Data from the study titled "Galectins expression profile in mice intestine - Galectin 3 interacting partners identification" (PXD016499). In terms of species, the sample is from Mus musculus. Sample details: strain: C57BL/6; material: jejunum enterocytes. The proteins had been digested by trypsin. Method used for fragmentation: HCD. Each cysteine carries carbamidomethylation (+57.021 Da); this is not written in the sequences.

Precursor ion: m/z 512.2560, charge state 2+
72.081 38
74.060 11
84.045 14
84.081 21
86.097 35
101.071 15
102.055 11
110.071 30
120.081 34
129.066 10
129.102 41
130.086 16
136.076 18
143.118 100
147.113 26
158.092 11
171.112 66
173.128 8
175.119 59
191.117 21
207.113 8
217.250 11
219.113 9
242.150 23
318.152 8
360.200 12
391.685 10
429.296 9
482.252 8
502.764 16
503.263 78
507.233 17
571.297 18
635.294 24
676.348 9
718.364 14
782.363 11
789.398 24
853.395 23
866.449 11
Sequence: AVAFQM(ox)GQR (confidence 0.99)
Modified residues: oxidation on M6
Chemical formula: C43H70N14O13S
Monoisotopic mass: 1022.4967 Da
Precursor error: +0.7 ppm
Intensity explained: 59%
Protein match: Marginal zone B- and B1-cell-specific protein (Mzb1, Q9D8I1)
Location: 54-62
Neutral mass: 1022.497 Da
Annotated peaks:
y1	175.119
y3	360.200
y4	507.233
y5	635.294
y5²⁺	318.152
y6	782.363
y6²⁺	391.685
y7	853.395
b2	171.112
b3	242.150
y1-NH3	158.092
y5-CH4SO	571.297
y6-CH4SO	718.364
y7-CH4SO	789.398
a2	143.118
internal AF-CO	191.117
internal AF	219.113
immonium V	72.081
immonium Q-NH3	84.045
immonium Q	101.071
immonium F	120.081